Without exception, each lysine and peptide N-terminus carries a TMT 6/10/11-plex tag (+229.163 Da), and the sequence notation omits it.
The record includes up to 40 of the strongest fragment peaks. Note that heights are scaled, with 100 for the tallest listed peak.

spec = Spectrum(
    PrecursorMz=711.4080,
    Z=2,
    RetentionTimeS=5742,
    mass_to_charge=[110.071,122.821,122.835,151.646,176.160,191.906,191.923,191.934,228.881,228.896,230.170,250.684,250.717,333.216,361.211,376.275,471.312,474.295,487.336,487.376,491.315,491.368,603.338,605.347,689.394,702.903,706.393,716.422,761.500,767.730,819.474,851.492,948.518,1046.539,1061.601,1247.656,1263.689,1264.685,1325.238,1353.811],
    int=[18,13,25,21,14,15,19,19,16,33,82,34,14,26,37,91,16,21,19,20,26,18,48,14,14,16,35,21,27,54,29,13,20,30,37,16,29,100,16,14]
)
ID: MLEITNDK (high)
Modified residues: only the fixed ones | Chemical formula: C56[13C]8H110N12[15N]2O19S | Cleavages seen: 6 of 7 | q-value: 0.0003 | From protein: Methionine--tRNA ligase (metG, A0AAX0JYK6) | Location: 86-93 | Protein's organism: Lacticaseibacillus rhamnosus | Precursor neutral mass: 1420.801 Da | Residues the ladder does not order: N6-D7
Annotated peaks: y1 = 376.275, tag ion = 230.170, b3 = 603.338, y7 = 1061.601, b1 = 361.211, y4 = 706.393, b7 = 1046.539, y5 = 819.474, a1 = 333.216, b2 = 474.295, b4 = 716.422, y6 = 948.518, y3 = 605.347

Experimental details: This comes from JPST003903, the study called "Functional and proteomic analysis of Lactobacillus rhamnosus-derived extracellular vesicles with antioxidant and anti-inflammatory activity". Sample from Lacticaseibacillus rhamnosus. The sample: strain: BS-Pro-8 (KCTC 15876BP); material: bacterial vesicles (extracellular vesicles and cell-derived vesicles, pooled); method: TMT 6-plex, nano-LC C18, Orbitrap Exploris 480; tmt channels: extracellular vesicles and cell-derived vesicles. The digestion used trypsin. Precursor fragmentation: HCD.